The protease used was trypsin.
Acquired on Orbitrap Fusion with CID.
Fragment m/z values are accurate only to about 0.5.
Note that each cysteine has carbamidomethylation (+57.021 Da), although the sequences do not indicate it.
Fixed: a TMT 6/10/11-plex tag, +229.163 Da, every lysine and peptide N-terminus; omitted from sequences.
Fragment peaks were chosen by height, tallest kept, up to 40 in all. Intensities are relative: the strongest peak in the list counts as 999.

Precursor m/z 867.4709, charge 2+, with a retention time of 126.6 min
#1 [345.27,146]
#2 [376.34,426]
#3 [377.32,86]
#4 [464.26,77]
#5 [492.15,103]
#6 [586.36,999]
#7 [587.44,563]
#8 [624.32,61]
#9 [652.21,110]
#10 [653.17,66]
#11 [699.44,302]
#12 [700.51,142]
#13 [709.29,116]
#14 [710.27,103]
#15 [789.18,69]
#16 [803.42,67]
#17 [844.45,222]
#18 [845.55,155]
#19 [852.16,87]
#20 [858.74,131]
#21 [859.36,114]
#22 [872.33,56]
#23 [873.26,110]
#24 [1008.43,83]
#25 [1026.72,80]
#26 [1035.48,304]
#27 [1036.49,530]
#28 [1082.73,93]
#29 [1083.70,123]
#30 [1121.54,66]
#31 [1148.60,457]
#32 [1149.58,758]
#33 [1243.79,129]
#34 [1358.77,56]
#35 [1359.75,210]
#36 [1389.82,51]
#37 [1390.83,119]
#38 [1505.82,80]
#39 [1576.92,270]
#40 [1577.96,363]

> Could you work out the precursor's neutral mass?
Mass (neutral) 1732.927 Da, computed as (m/z − 1.00728) × 2.

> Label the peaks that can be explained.
- y1, 376.34
- y3, 586.36
- y4, 699.44
- y7, 1082.73
- y9, 1389.82
- b1, 345.27
- b2, 492.15
- b3, 652.21
- b4, 709.29
- b5, 872.33
- b6, 1035.48
- b7, 1148.60
- b9, 1358.77
- y6-NH3, 1008.43
- a2, 464.26
- a3, 624.32
- a5 or y5-H2O, 844.45
- parent-H2O++, 858.74
- parent-NH3++, 859.36
- y1 M+1, 377.32
- y4 M+1, 700.51

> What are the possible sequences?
{"DFCGYYLPIK": "near certain"}

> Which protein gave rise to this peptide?
Aminomethyltransferase (PAPYR_11848, A0ABQ8U2Y0), residues 90 to 99 (shared; other genes: 1).

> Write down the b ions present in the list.
b1, b2, b3, b4, b5, b6, b7 and b9.

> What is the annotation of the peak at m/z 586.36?
The peak at m/z 586.36 is assigned to y3, which represents the last 3 residues (PIK), charge 1+.